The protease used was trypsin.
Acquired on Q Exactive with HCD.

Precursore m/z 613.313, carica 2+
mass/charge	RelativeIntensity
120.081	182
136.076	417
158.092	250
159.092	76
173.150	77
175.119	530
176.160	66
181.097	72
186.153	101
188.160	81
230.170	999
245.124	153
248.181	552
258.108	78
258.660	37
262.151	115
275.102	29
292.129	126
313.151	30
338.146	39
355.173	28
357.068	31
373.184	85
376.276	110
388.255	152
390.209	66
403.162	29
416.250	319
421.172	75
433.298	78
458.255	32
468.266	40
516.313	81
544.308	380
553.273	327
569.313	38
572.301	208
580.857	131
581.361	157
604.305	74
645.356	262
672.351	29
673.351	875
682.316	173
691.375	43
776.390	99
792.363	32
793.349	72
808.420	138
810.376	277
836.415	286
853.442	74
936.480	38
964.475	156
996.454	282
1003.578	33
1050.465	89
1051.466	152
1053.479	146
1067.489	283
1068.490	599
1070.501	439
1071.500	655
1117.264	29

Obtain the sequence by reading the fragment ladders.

The precursor is at m/z 613.313, its charge is 2+, and its neutral mass is 1224.611 Da.

y series, read from the C-terminus, starting from water plus a proton (19.018):
y1 175.119: +156.101 = R
y2 262.151: +87.032 = S
y3 390.209: +128.058 = Q
y4 553.273: +163.064 = Y
y5 682.316: +129.043 = E
y6 810.376: +128.060 = Q
Intact peptide (MH+) less the final y ion: 415.24 = W with the terminal +229.16

Starting from a proton (1.007), the b series reads from the N-terminus:
b1 416.250: +415.243 = W with the terminal +229.16
b2 544.308: +128.058 = Q
b3 673.351: +129.043 = E
b4 836.415: +163.064 = Y
b5 964.475: +128.060 = Q
From the last b ion up to MH+ less water: 243.13 = a gap that fits R + S (order open)

With a calculated mass of 1224.609 Da, (+229.16)-WQEYQSR is the matched peptide.

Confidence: 0.99
Peak annotations: 136.076: Imm-Y, 158.092: y1-NH3, 159.092: Imm-W, 175.119: y1, 230.170: whole tag, 245.124: y2-NH3, 258.108: QE internal, 262.151: y2, 292.129: YQ internal, 373.184: y3-NH3, 388.255: a1, 390.209: y3, 403.162: QEY-H2O internal, 416.250: b1, 421.172: QEY internal, 516.313: a2, 544.308: b2, 553.273: y4, 604.305: p-H2O^2, 645.356: a3, 673.351: b3, 682.316: y5, 792.363: y6-H2O, 793.349: y6-NH3, 808.420: a4, 810.376: y6, 836.415: b4, 936.480: a5, 964.475: b5